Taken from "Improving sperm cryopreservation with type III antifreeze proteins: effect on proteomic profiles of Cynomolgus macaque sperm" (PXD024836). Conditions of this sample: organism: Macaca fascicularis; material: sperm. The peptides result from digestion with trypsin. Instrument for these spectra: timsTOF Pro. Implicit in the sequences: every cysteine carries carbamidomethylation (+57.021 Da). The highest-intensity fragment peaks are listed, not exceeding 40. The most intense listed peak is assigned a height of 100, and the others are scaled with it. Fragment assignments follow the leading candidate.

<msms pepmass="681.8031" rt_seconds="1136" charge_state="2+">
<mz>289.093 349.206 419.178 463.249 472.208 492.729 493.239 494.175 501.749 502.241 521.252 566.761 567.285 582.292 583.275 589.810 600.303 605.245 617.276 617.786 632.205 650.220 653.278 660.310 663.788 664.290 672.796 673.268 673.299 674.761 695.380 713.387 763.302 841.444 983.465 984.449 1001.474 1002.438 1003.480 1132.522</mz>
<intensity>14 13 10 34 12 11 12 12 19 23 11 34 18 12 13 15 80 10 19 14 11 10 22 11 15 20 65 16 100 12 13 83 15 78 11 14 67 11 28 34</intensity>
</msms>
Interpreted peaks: 349.206 y3 +TTK | 463.249 y4 +N | 600.303 y5 +H | 713.387 y6 +L | 841.444 y7 +Q | 1001.474 y8 +C | 1132.522 y9 +M | 566.761 y9++ | 617.276 y10++ +T | 650.220 b5 | 763.302 b6 +L | 582.292 y5-H2O | 583.275 y5-NH3 | 695.380 y6-H2O | 983.465 y8-H2O | 984.449 y8-NH3 | 492.729 y8-NH3++ | 632.205 b5-H2O | 672.796 parent-H2O++ | 673.299 parent-NH3++ | 289.093 internal CQ
What it could be:
* ETMCQLHNTTK	confident
Mods: only the fixed ones | Elemental formula: C54H91N17O20S2 | Mass error: -11.1 ppm | Cleavages seen: 8 of 10 | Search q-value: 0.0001 | Precursor neutral mass: 1361.592 Da | Specificity: one end was not made by the enzyme